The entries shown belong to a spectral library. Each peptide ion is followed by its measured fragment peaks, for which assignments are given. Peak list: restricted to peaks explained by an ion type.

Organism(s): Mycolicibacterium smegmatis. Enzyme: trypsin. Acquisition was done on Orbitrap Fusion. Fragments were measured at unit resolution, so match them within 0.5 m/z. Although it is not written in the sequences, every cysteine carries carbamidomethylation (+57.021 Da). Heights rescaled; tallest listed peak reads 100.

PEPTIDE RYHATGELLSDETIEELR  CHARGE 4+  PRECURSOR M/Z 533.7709
157.09 : 5 y1-18
158.06 : 6 y1-17
175.12 : 30 y1
229.18 : 9 b3(2+)
271.19 : 8 y2-17
288.24 : 39 y2
315.31 : 9 b5(2+)
320.25 : 6 b2
343.82 : 11 b6(2+)
399.35 : 11 y3-18 or b7-18(2+)
408.27 : 100 b7(2+)
417.27 : 26 y3
457.18 : 16 b3
464.89 : 90 b8(2+)
521.48 : 21 b9(2+)
528.28 : 20 b4
546.31 : 89 y4
547.27 : 18 y4 M+1
622.49 : 30 b11(2+)
629.34 : 9 b5
659.41 : 46 y5
660.36 : 14 y5 M+1
728.41 : 7 b13-18(2+)
737.40 : 8 b13(2+)
760.42 : 26 y6
761.36 : 12 y6 M+1
815.39 : 37 b7
816.38 : 18 b7 M+1
871.54 : 8 y7-18
889.46 : 7 y7
928.48 : 32 b8
929.50 : 17 b8 M+1
1041.61 : 9 b9
Reliability: 99%

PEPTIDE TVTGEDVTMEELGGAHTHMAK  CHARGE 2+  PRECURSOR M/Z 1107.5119
129.11 : 27 y1-18
173.15 : 100 a2
201.20 : 63 b2
284.21 : 18 b3-18
302.16 : 43 b3
349.34 : 24 y3
460.30 : 18 a5
470.25 : 21 b5-18
486.28 : 52 y4
585.29 : 42 b6-18
587.34 : 44 y5
603.26 : 40 b6
674.36 : 28 a7
684.31 : 21 b7-18
706.37 : 16 y6-18 or y13(2+)
724.49 : 39 y6
785.39 : 22 b8-18
795.41 : 27 y7
852.59 : 35 y8
892.47 : 41 y9-17
893.46 : 18 y9-17 M+1
909.46 : 83 y9
910.49 : 30 y9 M+1
916.49 : 27 b9-18
956.92 : 18 y18(2+)
1022.57 : 42 y10
1023.66 : 30 y10 M+1
1098.86 : 17 precursor-18(2+)
1151.63 : 35 y11
1280.67 : 38 y12
1281.59 : 24 y12 M+1
1411.67 : 24 y13
Reliability: 99%